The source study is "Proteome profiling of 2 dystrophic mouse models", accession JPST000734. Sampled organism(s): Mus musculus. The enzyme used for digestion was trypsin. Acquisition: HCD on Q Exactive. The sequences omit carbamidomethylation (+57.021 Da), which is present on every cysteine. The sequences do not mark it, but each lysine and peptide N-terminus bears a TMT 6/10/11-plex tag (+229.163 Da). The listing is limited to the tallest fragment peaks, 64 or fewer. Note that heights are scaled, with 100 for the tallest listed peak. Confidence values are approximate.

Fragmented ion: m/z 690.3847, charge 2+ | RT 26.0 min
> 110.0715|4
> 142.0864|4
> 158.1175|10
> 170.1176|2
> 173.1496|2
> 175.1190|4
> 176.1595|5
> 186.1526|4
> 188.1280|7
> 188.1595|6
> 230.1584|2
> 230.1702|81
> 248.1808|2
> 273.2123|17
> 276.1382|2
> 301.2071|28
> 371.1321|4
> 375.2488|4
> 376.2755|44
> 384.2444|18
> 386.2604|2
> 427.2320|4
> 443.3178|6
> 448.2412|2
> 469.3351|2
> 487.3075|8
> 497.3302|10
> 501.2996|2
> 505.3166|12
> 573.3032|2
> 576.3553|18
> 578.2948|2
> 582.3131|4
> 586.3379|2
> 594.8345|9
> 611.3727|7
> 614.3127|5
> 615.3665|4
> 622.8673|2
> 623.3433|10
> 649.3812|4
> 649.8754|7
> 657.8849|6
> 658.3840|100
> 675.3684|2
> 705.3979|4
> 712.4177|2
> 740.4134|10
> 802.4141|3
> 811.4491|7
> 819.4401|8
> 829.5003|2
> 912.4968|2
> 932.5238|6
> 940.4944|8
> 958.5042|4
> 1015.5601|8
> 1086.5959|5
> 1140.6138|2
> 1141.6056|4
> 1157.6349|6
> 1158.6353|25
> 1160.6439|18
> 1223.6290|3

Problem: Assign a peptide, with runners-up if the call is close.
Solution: AM[+15.9949]LNEAEK (prob. 99%)

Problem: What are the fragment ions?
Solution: 230.1702 (tag ion), 273.2123 (a1), 301.2071 (b1), 376.2755 (y1), 384.2444 (b2-CH4SO), 448.2412 (b2), 487.3075 (y2-H2O), 497.3302 (b3-CH4SO), 505.3166 (y2), 576.3553 (y3), 611.3727 (b4-CH4SO), 658.3840 (p-CH4SO++), 675.3684 (b4), 705.3979 (y4), 740.4134 (b5-CH4SO), 802.4141 (y5-NH3), 811.4491 (b6-CH4SO), 819.4401 (y5), 932.5238 (y6), 940.4944 (b7-CH4SO), 1015.5601 (y7-CH4SO)

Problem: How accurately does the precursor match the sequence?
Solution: The calculated value is m/z 690.3839, and the resulting error is +1.2 ppm.

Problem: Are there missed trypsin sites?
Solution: No missed sites.